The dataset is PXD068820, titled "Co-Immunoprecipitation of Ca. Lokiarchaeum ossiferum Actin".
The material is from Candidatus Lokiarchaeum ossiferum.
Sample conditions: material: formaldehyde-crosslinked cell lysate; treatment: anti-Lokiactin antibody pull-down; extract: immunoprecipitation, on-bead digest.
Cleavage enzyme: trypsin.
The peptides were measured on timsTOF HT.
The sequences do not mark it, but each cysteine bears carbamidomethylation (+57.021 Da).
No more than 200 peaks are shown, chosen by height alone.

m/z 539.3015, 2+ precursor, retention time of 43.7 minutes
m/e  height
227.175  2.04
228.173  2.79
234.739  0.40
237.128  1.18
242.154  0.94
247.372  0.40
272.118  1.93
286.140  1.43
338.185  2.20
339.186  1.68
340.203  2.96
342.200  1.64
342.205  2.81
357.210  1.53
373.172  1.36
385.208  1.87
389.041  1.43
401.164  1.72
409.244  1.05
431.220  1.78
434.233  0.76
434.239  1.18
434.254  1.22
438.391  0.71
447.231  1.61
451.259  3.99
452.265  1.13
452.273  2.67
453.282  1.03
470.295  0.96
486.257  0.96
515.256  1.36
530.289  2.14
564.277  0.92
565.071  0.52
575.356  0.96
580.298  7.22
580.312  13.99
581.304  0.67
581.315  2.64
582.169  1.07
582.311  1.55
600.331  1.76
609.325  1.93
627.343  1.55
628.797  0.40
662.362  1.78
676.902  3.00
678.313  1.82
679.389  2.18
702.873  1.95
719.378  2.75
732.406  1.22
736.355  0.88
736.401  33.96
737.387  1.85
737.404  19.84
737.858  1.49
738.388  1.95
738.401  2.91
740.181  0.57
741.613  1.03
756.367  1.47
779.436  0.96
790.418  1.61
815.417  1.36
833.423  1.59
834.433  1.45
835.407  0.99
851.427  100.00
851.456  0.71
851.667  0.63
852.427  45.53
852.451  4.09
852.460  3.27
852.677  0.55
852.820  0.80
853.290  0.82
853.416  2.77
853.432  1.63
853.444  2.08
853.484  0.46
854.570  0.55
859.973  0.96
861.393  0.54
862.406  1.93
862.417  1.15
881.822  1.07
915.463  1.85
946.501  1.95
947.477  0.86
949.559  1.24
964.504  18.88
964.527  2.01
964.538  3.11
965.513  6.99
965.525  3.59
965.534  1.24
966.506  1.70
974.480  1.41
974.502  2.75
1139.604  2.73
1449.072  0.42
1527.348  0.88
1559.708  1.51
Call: LLDGVELYR
Assignment confidence: 99%
Mods: none | Chemical formula: C49H80N12O15 | Error: +1.7 ppm | Cleavages seen: 7 of 8 | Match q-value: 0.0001 | Source protein: Tetratricopeptide repeat protein (NEF87_004034, A0ABY6HYW2) | Protein positions: 1439-1447 | Taxon: Candidatus Lokiarchaeum | Observed mass: 1076.588 Da
Annotated peaks: [(227.175, "b2"), (286.140, "internal LDG"), (338.185, "y2"), (342.200, "b3"), (342.205, "internal VEL"), (385.208, "internal LDGV"), (401.164, "internal DGVE"), (434.239, "y3-NH3"), (451.259, "y3"), (452.265, "y3 iso1"), (530.289, "prec-H2O++"), (580.312, "y4"), (581.315, "y4 iso1"), (609.325, "b6-H2O"), (627.343, "b6"), (662.362, "y5-NH3"), (679.389, "y5"), (719.378, "y6-NH3"), (736.401, "y6"), (737.404, "y6 iso1"), (738.401, "y6 iso2"), (833.423, "y7-H2O"), (834.433, "y7-H2O iso1"), (851.427, "y7"), (852.427, "y7 iso1"), (946.501, "y8-H2O"), (947.477, "y8-NH3"), (964.504, "y8"), (965.513, "y8 iso1")]